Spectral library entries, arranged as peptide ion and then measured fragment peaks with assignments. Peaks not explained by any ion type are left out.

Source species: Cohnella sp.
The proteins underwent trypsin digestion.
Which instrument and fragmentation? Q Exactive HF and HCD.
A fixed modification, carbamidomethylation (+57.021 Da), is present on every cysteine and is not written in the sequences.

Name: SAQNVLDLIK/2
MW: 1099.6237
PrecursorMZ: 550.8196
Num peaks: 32
101.071 82 imm Q
129.102 20 y1-18
130.086 22 y1-17
131.082 100 a2
147.113 49 y1
159.077 75 b2
199.181 4 LI-28 internal
200.103 14 AQ internal
214.119 8 NV internal
227.176 4 LI internal
229.119 4 LD internal
243.109 13 QN internal
260.197 19 y2
287.135 18 b3
373.282 24 y3
384.153 9 b4-17
401.179 12 b4
441.273 5 VLDL internal
442.231 10 NVLD internal
462.779 48 y8-18^2
471.784 9 y8^2
483.222 9 b5-17
488.308 42 y4
500.245 10 b5
542.311 7 parent-17^2
601.392 80 y5
700.460 36 y6
797.472 6 y7-17
814.504 87 y7
924.558 4 y8-18
925.539 33 y8-17
942.563 26 y8
Chance of being right: 0.99

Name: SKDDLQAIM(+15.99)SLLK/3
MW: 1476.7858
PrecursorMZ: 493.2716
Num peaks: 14
101.072 66 imm Q
129.103 100 y1-18
130.087 48 y1-17
147.113 75 y1
187.144 27 y3^2
344.165 24 b6^2
446.190 66 b4
487.273 27 parent-18^3
559.273 54 b5
687.336 19 b6
720.426 53 y6
727.470 55 y7-64
758.361 25 b7
791.468 88 y7
Chance of being right: 0.98

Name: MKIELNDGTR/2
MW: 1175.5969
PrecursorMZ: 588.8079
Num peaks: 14
102.056 12 imm E
104.054 12 imm M
175.120 19 y1
260.143 34 b2
333.190 27 y3
355.219 4 b3-18
373.227 25 b3
523.287 27 y9^2
562.261 16 y5
580.290 6 parent-17^2
675.343 26 y6
804.386 63 y7
917.470 100 y8
1045.565 8 y9
Chance of being right: 0.99